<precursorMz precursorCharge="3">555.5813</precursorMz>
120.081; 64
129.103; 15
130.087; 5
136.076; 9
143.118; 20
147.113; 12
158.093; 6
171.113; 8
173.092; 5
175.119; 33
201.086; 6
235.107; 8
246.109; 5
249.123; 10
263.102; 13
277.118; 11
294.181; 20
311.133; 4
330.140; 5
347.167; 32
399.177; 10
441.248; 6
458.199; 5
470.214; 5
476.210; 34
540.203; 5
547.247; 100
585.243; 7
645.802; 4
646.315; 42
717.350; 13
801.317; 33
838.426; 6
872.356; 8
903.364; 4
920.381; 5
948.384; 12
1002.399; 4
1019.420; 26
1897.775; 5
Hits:
- FNHADTDFAVAEGDR: confident
Mods: none
Chemical formula: C71H101N21O26
Calculated monoisotopic mass: 1663.7227 Da
Precursor error: -0.4 ppm
Explained intensity: 79%
Bonds covered: 10 of 14
Protein's organism: Verticillium dahliae
Measured neutral mass: 1663.722 Da
Peptide ends: one end was not made by the enzyme
Identified fragments: 175.119 = y1, 347.167 = y3, 476.210 = y4, 547.247 = y5, 646.315 = y6, 717.350 = y7, 399.177 = b3, 470.214 = b4, 585.243 = b5, 801.317 = b7, 948.384 = b8, 1019.420 = b9, 158.093 = y1-NH3, 330.140 = y3-NH3, 458.199 = y4-H2O, 1002.399 = b9-NH3, 143.118 = AV-CO internal, 171.113 = AV internal, 173.092 = AE-CO internal, 201.086 = AE internal, 235.107 = DF-CO internal, 263.102 = DF internal, 120.081 = imm(F)

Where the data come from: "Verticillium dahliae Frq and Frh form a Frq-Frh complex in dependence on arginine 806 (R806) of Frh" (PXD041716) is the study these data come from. The material is from Verticillium dahliae JR2. The sample: strain: JR2; material: mycelium; medium: simulated xylem medium; time: 2 days; extract: GFP pull-down eluate. Digestion enzyme: trypsin. Spectra were acquired on Q Exactive HF. The peak lists were processed by MaxQuant, which moves fragments of known charge to their 1+ m/z.